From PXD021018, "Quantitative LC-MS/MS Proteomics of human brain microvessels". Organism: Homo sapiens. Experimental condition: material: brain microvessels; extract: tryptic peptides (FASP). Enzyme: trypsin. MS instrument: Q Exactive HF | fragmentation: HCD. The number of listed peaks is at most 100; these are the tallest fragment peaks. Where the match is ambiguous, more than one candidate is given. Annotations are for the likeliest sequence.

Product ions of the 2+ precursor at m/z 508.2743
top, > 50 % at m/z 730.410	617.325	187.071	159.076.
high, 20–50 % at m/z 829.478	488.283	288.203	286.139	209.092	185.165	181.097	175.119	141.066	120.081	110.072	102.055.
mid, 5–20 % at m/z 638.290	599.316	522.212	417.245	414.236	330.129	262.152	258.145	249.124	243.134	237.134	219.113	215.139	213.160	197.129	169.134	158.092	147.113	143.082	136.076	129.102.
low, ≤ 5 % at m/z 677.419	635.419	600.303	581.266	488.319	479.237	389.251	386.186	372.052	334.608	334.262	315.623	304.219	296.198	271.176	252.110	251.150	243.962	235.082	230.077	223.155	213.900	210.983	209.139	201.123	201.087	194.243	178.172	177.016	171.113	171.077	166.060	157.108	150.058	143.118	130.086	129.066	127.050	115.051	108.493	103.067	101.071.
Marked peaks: 175.119 = y1, 288.203 = y2, 417.245 = y3, 488.283 = y4, 617.325 = y5, 730.410 = y6, 829.478 = y7, 187.071 = b2, 286.139 = b3, 157.108 = y1-H2O, 158.092 = y1-NH3, 271.176 = y2-NH3, 599.316 = y5-H2O, 600.303 = y5-NH3, 159.076 = a2, 258.145 = a3, 185.165 = VI-CO internal, 201.087 = EA internal, 213.160 = VI internal, 215.139 = IE-CO internal, 243.134 = IE internal, 330.129 = EAE internal, 102.055 = imm E
Best hit: GEVIEAELR (0.99)
Modified residues: none; Elemental formula: C43H74N12O16; Monoisotopic mass: 1014.5346 Da; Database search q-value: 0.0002; From protein: Phenylalanine--tRNA ligase alpha subunit (FARSA, Q9Y285); Protein positions: 48-56; Taxon: Homo sapiens; Cleavage: one end was not made by the enzyme